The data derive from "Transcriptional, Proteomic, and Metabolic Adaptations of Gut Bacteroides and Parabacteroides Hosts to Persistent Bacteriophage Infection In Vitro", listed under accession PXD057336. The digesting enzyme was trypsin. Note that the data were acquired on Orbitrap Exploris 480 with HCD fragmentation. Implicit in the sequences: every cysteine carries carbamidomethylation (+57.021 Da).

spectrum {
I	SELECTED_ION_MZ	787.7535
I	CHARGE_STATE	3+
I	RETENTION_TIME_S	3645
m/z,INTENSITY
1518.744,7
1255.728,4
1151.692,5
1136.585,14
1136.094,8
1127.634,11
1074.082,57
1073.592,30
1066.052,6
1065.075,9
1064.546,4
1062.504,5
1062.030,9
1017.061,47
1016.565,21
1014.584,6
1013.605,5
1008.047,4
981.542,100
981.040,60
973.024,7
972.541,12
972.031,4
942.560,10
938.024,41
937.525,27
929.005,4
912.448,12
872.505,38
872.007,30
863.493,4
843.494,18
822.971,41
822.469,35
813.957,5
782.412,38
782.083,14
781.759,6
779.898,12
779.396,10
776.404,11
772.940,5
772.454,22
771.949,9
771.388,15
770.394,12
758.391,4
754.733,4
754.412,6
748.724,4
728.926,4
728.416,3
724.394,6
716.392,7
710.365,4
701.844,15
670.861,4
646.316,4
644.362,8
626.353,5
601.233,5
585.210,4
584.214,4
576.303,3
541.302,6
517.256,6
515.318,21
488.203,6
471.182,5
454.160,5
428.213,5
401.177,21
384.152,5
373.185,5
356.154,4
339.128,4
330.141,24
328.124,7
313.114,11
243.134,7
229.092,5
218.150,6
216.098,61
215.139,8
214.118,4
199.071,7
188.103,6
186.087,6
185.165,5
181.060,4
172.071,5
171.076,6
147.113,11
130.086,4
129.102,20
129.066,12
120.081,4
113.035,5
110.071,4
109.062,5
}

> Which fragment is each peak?
mz,ion
147.113,y1
218.150,y2
515.318,y5
644.362,y6
772.454,y7
843.494,y8
942.560,y9
1013.605,y10
1127.634,y11
1255.728,y12
771.949,y15(2+)
822.469,y16(2+)
872.007,y17(2+)
937.525,y18(2+)
981.040,y19(2+)
1016.565,y20(2+)
1073.592,y21(2+)
216.098,b2
330.141,b3
401.177,b4
488.203,b5
1518.744,b15
129.102,y1-H2O
130.086,y1-NH3
626.353,y6-H2O
813.957,y16-NH3(2+)
863.493,y17-NH3(2+)
929.005,y18-NH3(2+)
972.031,y19-H2O(2+)
1008.047,y20-NH3(2+)
1065.075,y21-NH3(2+)
199.071,b2-NH3
313.114,b3-NH3
384.152,b4-NH3
471.182,b5-NH3
601.233,b6-H2O
701.844,b14-NH3(2+)
188.103,a2
373.185,a4
782.083,precursor-NH3(3+)
186.087,int. NA
229.092,int. NN
782.412,precursor-NH3(3+) 13C
822.971,y16(2+) 13C
872.505,y17(2+) 13C
938.024,y18(2+) 13C
981.542,y19(2+) 13C
1017.061,y20(2+) 13C

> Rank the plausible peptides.
TNNASMVTSSLKNAVAKEPSLAK
Probability: 99%

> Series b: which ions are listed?
b2, b3, b4, b5 and b15.